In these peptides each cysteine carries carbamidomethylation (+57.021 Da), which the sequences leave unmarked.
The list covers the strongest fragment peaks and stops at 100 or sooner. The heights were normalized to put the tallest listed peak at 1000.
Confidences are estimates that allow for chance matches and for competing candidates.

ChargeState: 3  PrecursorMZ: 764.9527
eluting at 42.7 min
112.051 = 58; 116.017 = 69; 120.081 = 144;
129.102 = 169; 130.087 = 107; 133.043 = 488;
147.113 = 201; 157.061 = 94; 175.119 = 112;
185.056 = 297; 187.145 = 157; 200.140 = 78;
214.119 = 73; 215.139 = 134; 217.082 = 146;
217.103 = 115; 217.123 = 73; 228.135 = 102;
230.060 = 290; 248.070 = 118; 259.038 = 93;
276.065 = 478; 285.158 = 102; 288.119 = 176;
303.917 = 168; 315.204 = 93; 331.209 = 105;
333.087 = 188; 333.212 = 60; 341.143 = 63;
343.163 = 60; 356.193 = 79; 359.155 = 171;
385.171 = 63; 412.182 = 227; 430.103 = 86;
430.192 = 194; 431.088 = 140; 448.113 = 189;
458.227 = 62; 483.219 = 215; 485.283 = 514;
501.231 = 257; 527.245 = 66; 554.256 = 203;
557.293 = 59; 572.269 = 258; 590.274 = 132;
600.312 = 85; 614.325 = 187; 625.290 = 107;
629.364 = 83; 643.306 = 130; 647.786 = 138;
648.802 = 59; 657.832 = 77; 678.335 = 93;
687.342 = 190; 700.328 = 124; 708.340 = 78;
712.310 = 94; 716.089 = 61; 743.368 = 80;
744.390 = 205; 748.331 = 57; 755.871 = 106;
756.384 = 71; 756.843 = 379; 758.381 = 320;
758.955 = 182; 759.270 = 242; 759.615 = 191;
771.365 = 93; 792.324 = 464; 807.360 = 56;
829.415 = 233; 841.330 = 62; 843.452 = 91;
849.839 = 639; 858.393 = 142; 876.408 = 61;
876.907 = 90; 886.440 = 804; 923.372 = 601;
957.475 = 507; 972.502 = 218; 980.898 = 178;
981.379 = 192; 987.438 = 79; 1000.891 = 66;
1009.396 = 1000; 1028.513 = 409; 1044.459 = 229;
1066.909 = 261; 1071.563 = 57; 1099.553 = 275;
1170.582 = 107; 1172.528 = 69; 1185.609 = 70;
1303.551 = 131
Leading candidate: CDGDFDCEDRTDEANCSVK
Confidence: 99%
Modified residues: only the fixed ones
Precursor mass error: -0.1 ppm
Intensity explained: 35%
Bonds covered: 12 of 18
Protein match: Basement membrane-specific heparan sulfate proteoglycan core protein (Hspg2, Q05793)
Organism: Mus musculus
Ion assignments:
m/z 147.113: y1
m/z 333.212: y3
m/z 807.360: y7
m/z 590.274: y10^2
m/z 647.786: y11^2
m/z 712.310: y12^2
m/z 792.324: y13^2
m/z 849.839: y14^2
m/z 923.372: y15^2
m/z 1009.396: y17^2
m/z 1066.909: y18^2
m/z 276.065: b2
m/z 333.087: b3
m/z 448.113: b4
m/z 129.102: y1-H2O
m/z 130.087: y1-NH3
m/z 315.204: y3-H2O
m/z 841.330: y14-NH3^2
m/z 1000.891: y17-NH3^2
m/z 430.103: b4-H2O
m/z 133.043: a1
m/z 248.070: a2
m/z 758.955: precursor-H2O^3
m/z 759.270: precursor-NH3^3
m/z 120.081: F immonium
Likely also present: SEAAAAAAGAASDPAAAR (2+), giving y1 175.119, b2 217.082, b3 288.119, b4 359.155, b5 430.192, y5 485.283, b6 501.231, b7 572.269, y6 600.312, b8 643.306, y7 687.342, b9 700.328, y8 758.381, b10 771.365, y9 829.415, y10 886.440, y11 957.475, y12 1028.513, b13 1044.459, y13 1099.553, y14 1170.582

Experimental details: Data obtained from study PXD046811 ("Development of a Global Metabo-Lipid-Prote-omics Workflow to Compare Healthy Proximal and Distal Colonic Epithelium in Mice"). The biological source of the sample is Mus musculus. Conditions of this sample: genotype: wild type; health: healthy. Cleavage enzyme: trypsin. Instrument = Q Exactive HF-X; fragmentation = HCD.